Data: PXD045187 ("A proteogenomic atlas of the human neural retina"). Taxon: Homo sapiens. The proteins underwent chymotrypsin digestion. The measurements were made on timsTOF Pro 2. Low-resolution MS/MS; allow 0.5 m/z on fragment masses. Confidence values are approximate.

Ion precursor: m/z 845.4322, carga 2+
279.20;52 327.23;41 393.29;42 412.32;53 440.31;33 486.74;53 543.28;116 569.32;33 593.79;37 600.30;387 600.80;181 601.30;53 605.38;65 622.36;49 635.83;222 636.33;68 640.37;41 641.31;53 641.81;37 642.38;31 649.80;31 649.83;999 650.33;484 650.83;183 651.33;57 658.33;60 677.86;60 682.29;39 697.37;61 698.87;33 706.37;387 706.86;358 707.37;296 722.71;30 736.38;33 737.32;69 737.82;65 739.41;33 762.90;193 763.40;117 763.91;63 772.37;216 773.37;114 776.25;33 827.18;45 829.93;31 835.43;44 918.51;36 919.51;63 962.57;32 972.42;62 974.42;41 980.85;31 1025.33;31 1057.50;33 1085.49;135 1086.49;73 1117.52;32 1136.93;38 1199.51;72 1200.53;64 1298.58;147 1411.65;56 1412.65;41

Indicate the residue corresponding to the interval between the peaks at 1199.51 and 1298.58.
Gap of 99.07 observed, consistent with residue mass 99.07 for valine (V).

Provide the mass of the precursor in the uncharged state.
Result 1688.850 Da; calc: (m/z − 1.00728) × 2.

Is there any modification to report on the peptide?
No reportable modification.

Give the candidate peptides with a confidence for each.
1) TADDRVNPCIGGVILF [0.99]

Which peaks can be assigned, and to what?
m/z 279.20: y2
m/z 543.28: b10++
m/z 600.30: b12++
m/z 605.38: y6
m/z 640.37: b6-H2O
m/z 641.31: b6-NH3
m/z 649.83: b13++
m/z 658.33: b6
m/z 706.37: b14++
m/z 762.90: b15++
m/z 772.37: b7
m/z 773.37: b7 13C
m/z 918.51: y9
m/z 972.42: b9
m/z 1057.50: a10
m/z 1085.49: b10
m/z 1086.49: b10 13C
m/z 1199.51: b12
m/z 1200.53: b12 13C
m/z 1298.58: b13
m/z 1411.65: b14
m/z 1412.65: b14 13C

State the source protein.
Fructose-bisphosphate aldolase A (ALDOA, P04075), residues 65 to 80.

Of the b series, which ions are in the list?
b6, b7, b9, b10, b12, b13, b14 and b15.